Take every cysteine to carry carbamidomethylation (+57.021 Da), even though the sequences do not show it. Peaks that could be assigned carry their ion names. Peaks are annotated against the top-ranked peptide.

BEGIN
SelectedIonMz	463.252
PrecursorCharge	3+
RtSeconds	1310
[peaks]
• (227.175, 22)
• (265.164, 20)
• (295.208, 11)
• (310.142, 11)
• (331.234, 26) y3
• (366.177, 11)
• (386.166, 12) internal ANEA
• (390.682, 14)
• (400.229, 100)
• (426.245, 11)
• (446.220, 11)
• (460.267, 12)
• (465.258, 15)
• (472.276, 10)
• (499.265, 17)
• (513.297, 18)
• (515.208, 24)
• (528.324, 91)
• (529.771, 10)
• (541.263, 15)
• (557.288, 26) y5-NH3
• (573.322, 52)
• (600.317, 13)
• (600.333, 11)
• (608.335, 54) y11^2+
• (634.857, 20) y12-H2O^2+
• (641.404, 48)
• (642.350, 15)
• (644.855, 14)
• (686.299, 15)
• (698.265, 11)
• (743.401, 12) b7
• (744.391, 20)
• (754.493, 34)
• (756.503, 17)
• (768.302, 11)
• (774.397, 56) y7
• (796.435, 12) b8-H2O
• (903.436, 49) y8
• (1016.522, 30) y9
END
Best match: TAAKIEEANEALK
Confidence in the match: 0.99
Calculated monoisotopic mass: 1386.7355 Da
Explained intensity: 30%
Protein match: Small ribosomal subunit protein uS2 (rpsB, A5FJG9)
Order taken from the database: T1-A2, A3-K4, A8-E10, A11-K13

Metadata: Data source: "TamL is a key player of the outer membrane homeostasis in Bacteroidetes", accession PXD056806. Organism: Flavobacterium johnsoniae. Digested with trypsin. Recorded on timsTOF Pro.